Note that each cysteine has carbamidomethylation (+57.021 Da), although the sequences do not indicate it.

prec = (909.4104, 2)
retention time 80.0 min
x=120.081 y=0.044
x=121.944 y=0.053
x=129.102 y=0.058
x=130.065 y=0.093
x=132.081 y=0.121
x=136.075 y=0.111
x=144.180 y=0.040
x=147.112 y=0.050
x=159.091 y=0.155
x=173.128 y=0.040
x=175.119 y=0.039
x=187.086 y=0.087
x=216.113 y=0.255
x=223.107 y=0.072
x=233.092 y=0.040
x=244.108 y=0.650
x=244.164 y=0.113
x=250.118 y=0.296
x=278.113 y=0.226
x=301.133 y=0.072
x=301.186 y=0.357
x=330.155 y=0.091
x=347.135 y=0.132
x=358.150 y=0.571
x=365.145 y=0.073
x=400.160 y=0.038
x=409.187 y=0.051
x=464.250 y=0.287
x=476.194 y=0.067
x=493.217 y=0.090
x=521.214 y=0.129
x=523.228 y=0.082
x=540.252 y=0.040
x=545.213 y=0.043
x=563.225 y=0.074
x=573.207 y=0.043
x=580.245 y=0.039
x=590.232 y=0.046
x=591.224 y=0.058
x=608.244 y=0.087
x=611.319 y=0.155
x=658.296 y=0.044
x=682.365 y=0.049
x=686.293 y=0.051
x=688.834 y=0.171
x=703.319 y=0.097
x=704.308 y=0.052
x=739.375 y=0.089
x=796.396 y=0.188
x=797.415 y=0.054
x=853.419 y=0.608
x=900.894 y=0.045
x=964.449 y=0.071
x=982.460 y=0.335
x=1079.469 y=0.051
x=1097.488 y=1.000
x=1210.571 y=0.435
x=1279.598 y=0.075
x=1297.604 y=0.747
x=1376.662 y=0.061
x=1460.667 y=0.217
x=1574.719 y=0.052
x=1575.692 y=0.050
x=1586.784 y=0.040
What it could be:
1. GWNYSIDEGGGAFYGPK, confident
Modified residues: none; Molecular formula: C84H112N20O26; Calculated mass: 1816.8057 Da; Share of listed intensity explained: 83%; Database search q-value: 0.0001; Order not shown by the fragments: G1-W2, G11-A12
Peak assignments: 120.081 -> F immonium, 129.102 -> y1-18, 136.075 -> Y immonium, 147.112 -> y1, 159.091 -> W immonium, 216.113 -> a2, 244.108 -> b2, 244.164 -> y2, 250.118 -> internal NY-28, 278.113 -> internal NY, 301.186 -> y3, 330.155 -> a3, 347.135 -> internal NYS-18, 358.150 -> b3, 365.145 -> internal NYS, 464.250 -> y4, 493.217 -> a4, 521.214 -> b4, 590.232 -> b5-18, 591.224 -> b5-17, 608.244 -> b5, 611.319 -> y5, 703.319 -> b6-18, 704.308 -> b6-17, 739.375 -> y7, 796.396 -> y8, 853.419 -> y9, 900.894 -> precursor-17(2+), 964.449 -> y10-18, 982.460 -> y10, 1079.469 -> y11-18, 1097.488 -> y11, 1210.571 -> y12, 1279.598 -> y13-18, 1297.604 -> y13, 1460.667 -> y14, 1574.719 -> y15

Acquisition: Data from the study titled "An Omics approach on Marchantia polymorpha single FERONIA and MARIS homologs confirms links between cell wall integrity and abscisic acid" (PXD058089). The sample under study is from Marchantia polymorpha. Experimental condition: run type: fraction series; material: thallus with rhizoids; pooled conditions: Tak-1, Tak-2, Mpfer-1, Mpmri-1; extract: strong cation exchange fractionation; fraction: SCX fraction 7. Cleaved with trypsin. Instrument: Q Exactive Plus (fragmentation by HCD).